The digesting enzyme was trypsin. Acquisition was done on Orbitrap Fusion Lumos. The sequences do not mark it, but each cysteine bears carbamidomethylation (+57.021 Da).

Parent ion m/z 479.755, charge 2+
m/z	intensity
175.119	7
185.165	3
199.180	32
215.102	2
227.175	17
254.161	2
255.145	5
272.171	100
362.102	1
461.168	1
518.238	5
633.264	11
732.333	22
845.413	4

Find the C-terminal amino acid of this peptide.
Arginine (R)

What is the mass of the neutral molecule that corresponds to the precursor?
957.495 Da. Working: subtract the proton mass 1.00728 from the m/z, then multiply by 2.

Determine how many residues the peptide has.
Residues: 8.

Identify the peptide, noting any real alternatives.
1. LLVDMDPR - 0.99

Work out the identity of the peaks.
175.119 is y1, 272.171 is y2, 518.238 is y4, 633.264 is y5, 732.333 is y6, 845.413 is y7, 227.175 is b2, 254.161 is y2-H2O, 255.145 is y2-NH3, 199.180 is a2, 215.102 is internal VD, 362.102 is internal DMD, 461.168 is internal VDMD

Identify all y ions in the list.
y1, y2, y4, y5, y6 and y7.